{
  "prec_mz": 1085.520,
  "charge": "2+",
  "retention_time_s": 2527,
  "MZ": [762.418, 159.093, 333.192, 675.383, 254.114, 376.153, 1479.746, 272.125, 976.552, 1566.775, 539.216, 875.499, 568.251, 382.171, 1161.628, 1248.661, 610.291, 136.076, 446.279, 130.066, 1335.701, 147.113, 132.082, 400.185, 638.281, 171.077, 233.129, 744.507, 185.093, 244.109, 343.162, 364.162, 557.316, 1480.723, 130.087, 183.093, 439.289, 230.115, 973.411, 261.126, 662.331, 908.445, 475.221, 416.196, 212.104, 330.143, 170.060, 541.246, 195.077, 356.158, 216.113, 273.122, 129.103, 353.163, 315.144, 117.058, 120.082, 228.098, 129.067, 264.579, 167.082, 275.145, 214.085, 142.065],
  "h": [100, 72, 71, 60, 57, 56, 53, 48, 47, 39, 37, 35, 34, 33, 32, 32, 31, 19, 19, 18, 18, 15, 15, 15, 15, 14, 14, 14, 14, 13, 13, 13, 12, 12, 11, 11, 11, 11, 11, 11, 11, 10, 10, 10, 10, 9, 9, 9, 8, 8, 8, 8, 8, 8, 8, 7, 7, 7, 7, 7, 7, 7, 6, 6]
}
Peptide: STTAGWSGSSSGQTLSTQLWK (prob. 0.90)
Modified residues: none
Calculated mass: 2169.0338 Da
Matched intensity: 57%
Protein match: Stromal membrane-associated protein 1 (SMAP1, Q8IYB5)
Location: 447-467
Species: Homo sapiens
Precursor neutral mass: 2169.025 Da
Order not shown by the fragments: S1-W6, G8-S9, G12-Q13, T17-Q18
Explained peaks:
mz,ion
762.418,y6
159.093,W immonium
333.192,y2
675.383,y5
1479.746,y14
272.125,b3-H2O
976.552,y8
1566.775,y15
875.499,y7
1161.628,y10
1248.661,y11
446.279,y3
1335.701,y12
147.113,y1
400.185,b5-H2O
171.077,b2-H2O
244.109,internal GW
343.162,b4-H2O
130.087,y1-NH3
230.115,internal QT
416.196,internal TAGW
212.104,internal QT-H2O
216.113,internal GW-CO
129.103,y1-H2O
315.144,internal AGW
129.067,internal AG

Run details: Biological source: Homo sapiens. Fragmentation mode: HCD.